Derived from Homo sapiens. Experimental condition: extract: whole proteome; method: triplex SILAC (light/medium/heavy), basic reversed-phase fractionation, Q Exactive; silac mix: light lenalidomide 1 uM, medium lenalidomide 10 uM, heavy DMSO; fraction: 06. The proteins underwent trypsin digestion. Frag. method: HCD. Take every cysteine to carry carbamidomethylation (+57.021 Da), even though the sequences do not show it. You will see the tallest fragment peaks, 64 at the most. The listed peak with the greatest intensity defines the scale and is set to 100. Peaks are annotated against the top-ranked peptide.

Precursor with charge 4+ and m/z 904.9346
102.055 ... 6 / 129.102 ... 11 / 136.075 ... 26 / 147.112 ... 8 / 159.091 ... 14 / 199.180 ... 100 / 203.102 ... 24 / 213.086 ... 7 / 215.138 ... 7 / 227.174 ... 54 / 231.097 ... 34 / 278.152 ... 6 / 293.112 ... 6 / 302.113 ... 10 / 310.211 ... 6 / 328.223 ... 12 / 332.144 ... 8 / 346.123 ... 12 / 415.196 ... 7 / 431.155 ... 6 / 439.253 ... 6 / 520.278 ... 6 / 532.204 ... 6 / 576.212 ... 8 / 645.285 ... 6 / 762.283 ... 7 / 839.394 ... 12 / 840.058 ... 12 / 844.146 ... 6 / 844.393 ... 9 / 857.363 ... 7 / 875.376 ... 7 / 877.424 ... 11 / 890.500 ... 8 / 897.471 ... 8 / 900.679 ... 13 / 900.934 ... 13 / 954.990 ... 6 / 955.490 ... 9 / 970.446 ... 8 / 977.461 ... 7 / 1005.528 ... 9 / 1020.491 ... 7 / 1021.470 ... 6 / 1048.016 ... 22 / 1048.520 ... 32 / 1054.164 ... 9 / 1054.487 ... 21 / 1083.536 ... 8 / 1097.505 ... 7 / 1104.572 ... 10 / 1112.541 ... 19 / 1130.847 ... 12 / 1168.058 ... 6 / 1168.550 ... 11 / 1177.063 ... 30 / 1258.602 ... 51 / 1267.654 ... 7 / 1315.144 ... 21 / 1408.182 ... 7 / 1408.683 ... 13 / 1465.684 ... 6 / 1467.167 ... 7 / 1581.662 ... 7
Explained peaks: y1 +K 147.112; y2 +M 278.152; y4 +EL 520.278; y7 +KLE 890.500; y8 +D 1005.528; y10 +YV 1267.654; y15++ 897.471; y16++ +D 954.990; y18++ +GE 1048.016; y19++ +E 1112.541; y20++ +E 1177.063; y21++ +Y 1258.602; y21+++ 839.394; y22++ +L 1315.144; y23++ +W 1408.182; y24++ +D 1465.684; y24+++ 977.461; y25+++ +E 1020.491; y26+++ +T 1054.164; y28+++ +TE 1130.847; y29+++ +L 1168.550; b2 +LL 227.174; b3 +T 328.223; y1-H2O 129.102; y20-H2O++ 1168.058; b3-H2O 310.211; b4-H2O 439.253; b8-H2O 970.446; b9-H2O 1083.536; a2 199.180; prec-NH3++++ 900.679; internal TE-CO 203.102; internal TE-H2O 213.086; internal LT 215.138; internal TE 231.097; internal YE 293.112; internal DW 302.113; internal TET 332.144; internal TED 346.123; internal DWL 415.196; internal EDW 431.155; internal TEDW 532.204; E immonium 102.055; Y immonium 136.075; W immonium 159.091; prec-NH3++++ isotope 900.934; y16++ isotope 955.490; y18++ isotope 1048.520; y23++ isotope 1408.683
Best candidate: LLTETEDWLYEEGEDQAKQAYVDKLEELMK
Chance of being right: 0.99
Chemical formula: C160H246N36O57S
Calculated mass: 3615.7178 Da
Precursor error: -2.4 ppm
Explained intensity: 85%
Protein's organism: Homo sapiens
Residues the ladder does not order: G13-E14, Q16-A20, Y21-V22, K24-E26, E27-L28